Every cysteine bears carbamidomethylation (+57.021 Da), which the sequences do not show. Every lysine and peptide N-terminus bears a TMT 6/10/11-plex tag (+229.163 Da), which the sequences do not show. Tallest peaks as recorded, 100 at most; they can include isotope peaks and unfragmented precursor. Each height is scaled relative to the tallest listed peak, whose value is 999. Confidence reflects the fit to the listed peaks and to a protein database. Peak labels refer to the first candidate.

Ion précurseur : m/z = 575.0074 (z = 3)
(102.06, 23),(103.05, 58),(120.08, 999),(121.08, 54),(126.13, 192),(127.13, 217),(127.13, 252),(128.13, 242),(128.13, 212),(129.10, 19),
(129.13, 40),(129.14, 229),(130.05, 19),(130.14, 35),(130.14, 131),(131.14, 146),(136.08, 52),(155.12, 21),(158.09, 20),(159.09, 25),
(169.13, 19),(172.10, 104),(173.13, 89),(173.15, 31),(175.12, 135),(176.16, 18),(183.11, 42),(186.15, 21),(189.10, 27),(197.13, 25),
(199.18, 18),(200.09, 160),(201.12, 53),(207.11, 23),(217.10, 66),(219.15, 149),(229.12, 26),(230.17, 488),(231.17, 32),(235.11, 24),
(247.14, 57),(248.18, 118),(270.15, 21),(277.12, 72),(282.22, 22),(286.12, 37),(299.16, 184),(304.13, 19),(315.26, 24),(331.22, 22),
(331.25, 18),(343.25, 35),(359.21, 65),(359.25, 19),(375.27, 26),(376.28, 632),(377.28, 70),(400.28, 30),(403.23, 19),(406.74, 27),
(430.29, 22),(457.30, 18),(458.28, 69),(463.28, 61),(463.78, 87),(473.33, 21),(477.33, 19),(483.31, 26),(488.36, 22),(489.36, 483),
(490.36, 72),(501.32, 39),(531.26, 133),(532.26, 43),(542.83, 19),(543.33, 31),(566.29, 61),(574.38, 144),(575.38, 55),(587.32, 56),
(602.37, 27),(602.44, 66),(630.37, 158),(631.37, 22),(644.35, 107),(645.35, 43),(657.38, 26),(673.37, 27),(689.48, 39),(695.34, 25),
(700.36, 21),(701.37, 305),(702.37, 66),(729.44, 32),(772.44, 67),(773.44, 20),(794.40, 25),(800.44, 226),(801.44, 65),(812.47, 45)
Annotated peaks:
  102.06 imm(E)
  120.08 imm(F)
  121.08 imm(F) M+1
  126.13 tag reporter
  127.13 tag reporter
  127.13 tag reporter
  128.13 tag reporter
  128.13 tag reporter
  129.13 tag reporter
  129.14 tag reporter
  130.14 tag reporter
  130.14 tag reporter
  131.14 tag reporter
  173.13 SL-CO internal
  183.11 SL-H2O internal
  201.12 SL internal
  207.11 FS-CO internal
  217.10 FS-H2O internal
  219.15 VF-CO internal
  229.12 VE internal
  230.17 whole tag
  231.17 whole tag M+1
  235.11 FS internal
  247.14 VF internal
  331.22 a1
  359.21 b1
  359.25 y1-NH3
  376.28 y1
  377.28 y1 M+1
  430.29 a2
  458.28 b2
  489.36 y2
  490.36 y2 M+1
  587.32 b3
  602.44 y3
  644.35 b4
  645.35 b4 M+1
  673.37 a5
  689.48 y4
  701.37 b5
  702.37 b5 M+1
  772.44 a6
  773.44 a6 M+1
  800.44 b6
  801.44 b6 M+1
Hits:
1. EVEGGVFSSLLK: 99%
Molecular formula: C73[13C]8H133N15[15N]2O23 | Mass error: +2.0 ppm | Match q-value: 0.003 | Measured neutral mass: 1722.000 Da | Cleavage: one end was not made by the enzyme | Residues the ladder does not order: F7-S8

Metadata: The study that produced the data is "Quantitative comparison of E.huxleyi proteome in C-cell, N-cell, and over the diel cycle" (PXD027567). The analysed material came from Emiliania huxleyi. Proteins were digested with trypsin. Instrument and fragmentation method: Q Exactive HF, HCD.